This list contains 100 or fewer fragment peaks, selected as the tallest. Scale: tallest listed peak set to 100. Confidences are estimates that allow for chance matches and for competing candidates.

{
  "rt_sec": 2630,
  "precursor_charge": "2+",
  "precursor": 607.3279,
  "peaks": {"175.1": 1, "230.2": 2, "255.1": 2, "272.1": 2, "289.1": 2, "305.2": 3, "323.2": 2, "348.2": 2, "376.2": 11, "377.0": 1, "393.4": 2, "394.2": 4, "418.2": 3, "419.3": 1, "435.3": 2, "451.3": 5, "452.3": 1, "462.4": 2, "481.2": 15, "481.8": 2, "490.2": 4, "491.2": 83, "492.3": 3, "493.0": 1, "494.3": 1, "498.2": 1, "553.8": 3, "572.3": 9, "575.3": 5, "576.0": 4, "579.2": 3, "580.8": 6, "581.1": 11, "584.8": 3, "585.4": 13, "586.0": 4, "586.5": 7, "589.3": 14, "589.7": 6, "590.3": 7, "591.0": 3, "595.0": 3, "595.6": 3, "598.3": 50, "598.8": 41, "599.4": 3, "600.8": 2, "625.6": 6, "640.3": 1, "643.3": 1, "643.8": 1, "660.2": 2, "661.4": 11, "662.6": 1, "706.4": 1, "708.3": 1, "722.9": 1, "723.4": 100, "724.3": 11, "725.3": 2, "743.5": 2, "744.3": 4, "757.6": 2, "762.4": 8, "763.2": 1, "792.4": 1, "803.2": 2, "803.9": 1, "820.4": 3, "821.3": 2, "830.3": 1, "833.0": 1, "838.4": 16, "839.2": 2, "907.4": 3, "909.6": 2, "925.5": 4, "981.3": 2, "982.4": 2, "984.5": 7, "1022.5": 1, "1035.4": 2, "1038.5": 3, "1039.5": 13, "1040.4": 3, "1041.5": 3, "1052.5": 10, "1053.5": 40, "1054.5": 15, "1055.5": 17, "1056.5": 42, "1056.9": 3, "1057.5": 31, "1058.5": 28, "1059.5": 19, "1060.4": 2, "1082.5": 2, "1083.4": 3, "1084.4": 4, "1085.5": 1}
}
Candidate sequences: {"[+304.2071]-AN[+0.9840]GITYNR": "99%"}
Modified residues: a TMTpro tag on the N-terminus and deamidation on N2
Calculated mass: 1212.6423 Da
Error: -0.9 ppm
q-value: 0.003
Protein: Large ribosomal subunit protein bL20 (rplT, A0ABY3WWE1)
Position in protein: 71-78
Precursor neutral mass: 1212.641 Da
Fragment annotation: y6 (723.4), b2 (491.2), precursor-H2O^2 (598.3), y7 (838.4), b7 (1039.5), b1 (376.2), y6 isotope (724.3), b4 (661.4), b5 (762.4), b6 (925.5), b5-H2O (744.3), b7 isotope (1040.4), y7-H2O (820.4), b2 isotope (492.3), b6-H2O (907.4), a1 (348.2), y7 isotope (839.2), b1 isotope (377.0), b5 isotope (763.2)

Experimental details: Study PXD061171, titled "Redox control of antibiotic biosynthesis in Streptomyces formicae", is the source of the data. Sampled organism(s): Streptomyces formicae. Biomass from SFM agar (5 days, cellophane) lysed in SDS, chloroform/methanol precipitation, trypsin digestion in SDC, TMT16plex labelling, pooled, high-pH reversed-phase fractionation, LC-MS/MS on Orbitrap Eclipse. Recorded for this sample: material: whole-cell biomass; medium: SFM agar; time: 5 days growth. Enzyme used for proteolysis: trypsin. Setup: Orbitrap Eclipse, CID. Fragment masses are of low resolution, good to about 0.5 m/z.